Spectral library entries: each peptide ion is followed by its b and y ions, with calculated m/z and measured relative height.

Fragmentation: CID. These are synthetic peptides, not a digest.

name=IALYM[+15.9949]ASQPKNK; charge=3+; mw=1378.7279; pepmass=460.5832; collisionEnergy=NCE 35
#m/z  intensité  attribution
147.11  11  y1
185.13  820  b2
243.66  30  y4^2+
261.16  21  y2
298.21  195  b3
307.68  16  y5^2+
351.20  49  y6^2+
386.72  104  y7^2+
389.25  9  y3
486.30  155  y4
541.77  1448  y9^2+
560.30  9  b10^2+
598.31  9999  y10^2+
608.31  31  b5
614.36  28  y5
617.32  18  b11^2+
633.83  2240  y11^2+
679.35  27  b6
701.39  40  y6
766.38  9  b7
772.43  34  y7
894.44  20  b8
919.47  13  y8
991.49  1  b9
1082.53  1  y9
1119.59  2  b10
$$$$

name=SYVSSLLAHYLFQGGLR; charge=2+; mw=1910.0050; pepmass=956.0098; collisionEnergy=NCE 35
#m/z  intensité  attribution
288.20  65  y2
345.22  128  y3
350.17  205  b3
402.25  685  y4
437.20  161  b4
477.26  43  y8^2+
524.24  165  b5
530.30  882  y5
545.79  362  y9^2+
561.28  46  b10^2+
581.31  266  y10^2+
637.32  641  b6
677.37  2903  y6
691.36  119  b12^2+
694.40  483  y12^2+
737.91  742  y13^2+
750.40  447  b7
755.39  56  b13^2+
781.43  2341  y14^2+
790.46  3503  y7
821.44  651  b8
830.96  1965  y15^2+
868.95  9  b16^2+
912.49  377  y16^2+
953.52  50  y8
958.50  172  b9
1090.58  9999  y9
1121.56  2052  b10
1161.62  8627  y10
1234.65  1647  b11
1274.70  4694  y11
1381.72  744  b12
1387.78  787  y12
1474.82  485  y13
1509.77  668  b13
1561.85  772  y14
1566.80  130  b14
1623.82  94  b15
1660.92  86  y15
1736.90  242  b16
$$$$

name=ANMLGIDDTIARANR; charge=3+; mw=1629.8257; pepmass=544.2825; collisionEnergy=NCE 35
#m/z  intensité  attribution
175.12  39  y1
180.60  1  y3^2+
186.09  335  b2
289.16  76  y2
294.17  22  y5^2+
317.13  751  b3
350.71  37  y6^2+
360.20  23  y3
401.24  136  y7^2+
430.21  741  b4
458.75  163  y8^2+
487.23  185  b5
516.27  642  y9^2+
516.30  642  y4
572.81  567  y10^2+
587.34  24  y5
600.32  102  b6
601.32  9999  y11^2+
636.32  29  b12^2+
657.86  2802  y12^2+
671.84  15  b13^2+
700.42  17  y6
715.34  129  b7
723.38  2137  y13^2+
780.40  96  y14^2+
801.47  16  y7
830.37  70  b8
916.50  7  y8
931.42  10  b9
1044.50  3  b10
1115.54  1  b11
1271.64  1  b12
$$$$

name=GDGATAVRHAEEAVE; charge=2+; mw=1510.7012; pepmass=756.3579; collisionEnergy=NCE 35
#m/z  intensité  attribution
230.08  9  b3
247.13  47  y2
301.11  22  b4
318.17  16  y3
402.16  33  b5
433.22  44  b9^2+
447.21  79  y4
468.74  108  b10^2+
473.20  32  b6
520.26  28  y9^2+
533.26  350  b11^2+
555.78  45  y10^2+
572.27  57  b7
576.25  85  y5
597.78  2142  b12^2+
606.30  112  y11^2+
633.30  9999  b13^2+
641.82  35  y12^2+
647.29  93  y6
670.33  1233  y13^2+
682.83  8622  b14^2+
727.85  10  y14^2+
728.37  287  b8
784.35  191  y7
865.43  326  b9
936.46  471  b10
940.45  408  y8
1039.52  185  y9
1065.51  421  b11
1110.55  181  y10
1194.55  136  b12
1211.60  91  y11
1265.59  154  b13
1282.64  2  y12
1339.66  1  y13
1364.66  19  b14
$$$$

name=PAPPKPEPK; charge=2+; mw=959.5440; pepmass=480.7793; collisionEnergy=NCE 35
#m/z  intensité  attribution
147.11  15  y1
169.10  273  b2
235.63  1  y4^2+
244.17  710  y2
246.15  2  b5^2+
266.15  34  b3
299.68  31  y5^2+
348.21  52  y6^2+
359.20  2  b7^2+
363.20  6  b4
373.21  1  y3
396.73  9999  y7^2+
407.73  12  b8^2+
432.25  308  y8^2+
470.26  68  y4
491.30  9  b5
588.35  3  b6
598.36  28  y5
695.41  352  y6
717.39  727  b7
792.46  1417  y7
814.45  4  b8
863.50  42  y8
$$$$

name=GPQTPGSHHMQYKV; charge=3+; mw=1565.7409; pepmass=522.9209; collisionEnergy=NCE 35
#m/z  intensité  attribution
155.08  130  b2
205.13  18  y3^2+
246.18  112  y2
269.16  28  y4^2+
283.14  236  b3
334.68  47  y5^2+
381.68  18  b8^2+
384.19  926  b4
403.20  533  y6^2+
409.24  180  y3
450.21  318  b9^2+
471.73  357  y7^2+
481.24  86  b5
515.25  188  y8^2+
515.73  188  b10^2+
537.30  106  y4
538.26  53  b6
543.76  575  y9^2+
579.76  259  b11^2+
592.29  9999  y10^2+
625.29  138  b7
642.81  7758  y11^2+
661.29  770  b12^2+
668.34  461  y5
706.84  2124  y12^2+
725.34  1027  b13^2+
755.37  113  y13^2+
762.35  96  b8
805.40  199  y6
899.41  29  b9
942.46  28  y7
1029.49  21  y8
1030.45  24  b10
1086.51  24  y9
1158.51  7  b11
1183.57  36  y10
1321.57  1  b12
$$$$

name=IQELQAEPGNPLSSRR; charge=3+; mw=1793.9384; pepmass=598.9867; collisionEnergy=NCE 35
#m/z  intensité  attribution
175.12  7  y1
242.15  685  b2
253.15  2  y4^2+
331.22  3  y2
358.21  42  y6^2+
371.19  586  b3
415.24  19  y7^2+
418.25  12  y3
443.75  18  y8^2+
484.28  395  b4
492.27  1023  y9^2+
505.28  20  y4
556.79  567  y10^2+
592.31  1374  y11^2+
612.34  110  b5
618.37  6  y5
656.34  2362  y12^2+
683.37  139  b6
712.88  2289  y13^2+
715.42  32  y6
777.41  9999  y14^2+
810.92  22  b15^2+
812.41  166  b7
829.46  1  y7
841.43  536  y15^2+
886.49  2  y8
909.47  11  b8
983.54  17  y9
1080.53  9  b10
$$$$

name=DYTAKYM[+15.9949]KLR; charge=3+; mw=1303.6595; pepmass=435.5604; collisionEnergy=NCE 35
#m/z  intensité  attribution
175.12  38  y1
208.65  9  y3^2+
279.10  1097  b2
282.17  37  y4^2+
288.20  85  y2
290.14  3  b5^2+
363.70  197  y5^2+
371.67  54  b6^2+
380.15  326  b3
416.30  145  y3
427.75  375  y6^2+
445.19  8  b7^2+
451.18  18  b4
463.27  1687  y7^2+
513.79  9999  y8^2+
563.33  42  y4
565.78  17  b9^2+
579.28  10  b5
595.32  143  y9^2+
726.40  93  y5
742.34  19  b6
854.49  16  y6
889.38  3  b7
$$$$

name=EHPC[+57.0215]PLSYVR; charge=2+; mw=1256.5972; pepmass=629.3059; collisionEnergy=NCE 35
#m/z  intensité  attribution
267.11  1483  b2
274.19  43  y2
311.13  6  b5^2+
319.19  2  y5^2+
364.16  56  b3
367.71  14  y6^2+
411.18  7  b7^2+
437.25  186  y3
447.73  78  y7^2+
492.72  10  b8^2+
496.26  4084  y8^2+
524.19  480  b4
524.28  480  y4
542.25  28  b9^2+
564.78  691  y9^2+
637.37  51  y5
734.33  2143  b6
734.42  2143  y6
821.36  22  b7
894.45  351  y7
984.42  27  b8
991.50  9999  y8
1083.49  76  b9
1128.56  5  y9
$$$$

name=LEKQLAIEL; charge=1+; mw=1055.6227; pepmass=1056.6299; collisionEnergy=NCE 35
#m/z  intensité  attribution
371.23  211  b3
374.23  8  y3
445.27  33  y4
499.29  1147  b4
558.35  62  y5
612.37  1551  b5
683.41  4848  b6
686.41  392  y6
796.49  9999  b7
814.50  1665  y7
925.54  6337  b8
943.55  327  y8
$$$$

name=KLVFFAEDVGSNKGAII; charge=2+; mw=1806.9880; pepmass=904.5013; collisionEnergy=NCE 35
#m/z  intensité  attribution
316.22  26  y3
341.25  316  b3
373.24  19  y4
380.22  11  y8^2+
487.27  20  y10^2+
488.32  535  b4
501.34  265  y5
525.29  28  b9^2+
551.79  10  y11^2+
587.31  47  y12^2+
597.31  73  b11^2+
615.38  258  y6
635.39  1163  b5
654.34  63  b12^2+
660.84  141  y13^2+
702.41  490  y7
706.43  1094  b6
718.38  520  b13^2+
734.38  45  y14^2+
746.89  515  b14^2+
759.44  1813  y8
782.41  5590  b15^2+
783.91  290  y15^2+
835.47  1346  b7
838.95  9999  b16^2+
840.45  1122  y16^2+
858.50  1839  y9
950.50  2195  b8
973.53  793  y10
1049.57  3310  b9
1102.57  864  y11
1106.59  883  b10
1173.61  1300  y12
1193.62  594  b11
1307.66  589  b12
1320.68  832  y13
1435.76  657  b13
1467.75  859  y14
1492.78  40  b14
1563.82  300  b15
1566.82  380  y15
1676.90  8  b16
1679.90  165  y16
$$$$

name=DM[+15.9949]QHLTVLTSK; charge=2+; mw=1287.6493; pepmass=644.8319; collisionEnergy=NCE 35
#m/z  intensité  attribution
234.14  2301  y2
263.07  1195  b2
274.18  58  y5^2+
321.14  34  b5^2+
335.19  4716  y3
371.66  119  b6^2+
381.24  133  y7^2+
391.13  919  b3
421.20  168  b7^2+
448.28  4887  y4
449.77  2661  y8^2+
477.74  224  b8^2+
513.80  1110  y9^2+
528.19  4111  b4
528.26  4111  b9^2+
547.34  3139  y5
571.78  253  b10^2+
587.32  9999  y10^2+
641.27  20  b5
648.39  5141  y6
742.32  1954  b6
761.48  8827  y7
841.39  3208  b7
898.54  9223  y8
954.47  4987  b8
1026.59  3105  y9
1055.52  2071  b9
1142.55  693  b10
1173.63  6  y10
$$$$

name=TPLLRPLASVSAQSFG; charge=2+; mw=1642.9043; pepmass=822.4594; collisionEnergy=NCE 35
#m/z  intensité  attribution
310.14  747  y3
312.19  574  b3
425.28  677  b4
438.20  1428  y4
475.30  362  b9^2+
509.24  1036  y5
524.83  568  b10^2+
568.35  1074  b11^2+
581.38  5673  b5
596.27  2036  y6
603.86  1380  b12^2+
610.33  246  y12^2+
666.87  610  y13^2+
667.89  9687  b13^2+
678.43  169  b6
695.34  1027  y7
711.41  9999  b14^2+
771.94  1195  y15^2+
782.37  2114  y8
784.94  8788  b15^2+
791.51  2846  b7
853.41  729  y9
862.55  4843  b8
949.58  1885  b9
966.49  131  y10
1048.65  9355  b10
1063.54  4306  y11
1135.68  2866  b11
1206.72  4255  b12
1219.64  1434  y12
1332.73  631  y13
1334.78  3037  b13
1421.81  412  b14
1445.81  257  y14
$$$$

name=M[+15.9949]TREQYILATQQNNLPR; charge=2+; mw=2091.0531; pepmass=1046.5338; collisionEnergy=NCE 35
#m/z  intensité  attribution
385.26  773  y3
485.76  2270  y8^2+
499.30  3171  y4
521.28  3669  y9^2+
526.27  992  b8^2+
612.31  486  b10^2+
613.34  409  y5
634.36  937  y11^2+
662.29  2846  b5
676.34  2284  b11^2+
715.89  2961  y12^2+
740.37  3056  b12^2+
741.40  5263  y6
869.46  4304  y7
922.49  8315  y15^2+
938.44  8598  b7
959.48  7382  b16^2+
970.51  6215  y8
1041.54  2001  y9
1051.52  1203  b8
1122.56  2522  b9
1154.63  9999  y10
1223.61  2085  b10
1267.71  5107  y11
1351.67  920  b11
1430.78  4106  y12
1558.83  2732  y13
1593.77  407  b13
1687.88  1843  y14
1820.90  2108  b15
1917.95  1738  b16
1945.03  1209  y16
$$$$